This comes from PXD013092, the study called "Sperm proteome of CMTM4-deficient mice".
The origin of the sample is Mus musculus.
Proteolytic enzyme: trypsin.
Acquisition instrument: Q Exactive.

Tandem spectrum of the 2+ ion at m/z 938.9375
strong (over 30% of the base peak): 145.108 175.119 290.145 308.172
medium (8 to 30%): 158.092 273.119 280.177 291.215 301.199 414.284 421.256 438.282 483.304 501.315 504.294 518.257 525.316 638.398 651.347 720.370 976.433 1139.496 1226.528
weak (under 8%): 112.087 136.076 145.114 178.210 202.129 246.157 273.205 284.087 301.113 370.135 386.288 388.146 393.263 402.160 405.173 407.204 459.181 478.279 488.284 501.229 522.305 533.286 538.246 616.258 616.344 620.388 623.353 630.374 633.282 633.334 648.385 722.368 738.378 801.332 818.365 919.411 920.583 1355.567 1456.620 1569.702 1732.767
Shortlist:
1) (+144.10)-YLTESYGTGQDIDDR (0.99)
Modifications: an iTRAQ 4-plex tag on the N-terminus
Chemical formula: C77[13C]3H121N20[15N]O31
Monoisotopic mass: 1875.8608 Da
Precursor error: -0.2 ppm
Matched intensity: 73%
Bond coverage: 13 of 14
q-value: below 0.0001
Protein match: Unconventional myosin-VI (Myo6, Q64331)
Taxon: Mus musculus
Measured neutral mass: 1875.860 Da
Order not shown by the fragments: G9-Q10
Matched peaks: [(290.145, "y2"), (175.119, "y1"), (308.172, "b1"), (145.108, "tag ion"), (518.257, "y4"), (504.294, "b3-H2O"), (1226.528, "y11"), (280.177, "a1"), (421.256, "b2"), (651.347, "b4"), (720.370, "b5-H2O"), (976.433, "y9"), (273.119, "y2-NH3"), (158.092, "y1-NH3"), (1139.496, "y10"), (1456.620, "y13"), (522.305, "b3"), (738.378, "b5"), (301.113, "int(GQD)"), (818.365, "y7"), (388.146, "y3-NH3"), (405.173, "y3"), (402.160, "int(TGQD)"), (633.334, "b4-H2O"), (136.076, "imm Y"), (1355.567, "y12"), (1569.702, "y14"), (633.282, "y5"), (112.087, "imm R-NH3"), (616.258, "y5-NH3"), (623.353, "a4"), (801.332, "y7-NH3"), (919.411, "y8"), (393.263, "a2"), (501.229, "y4-NH3")]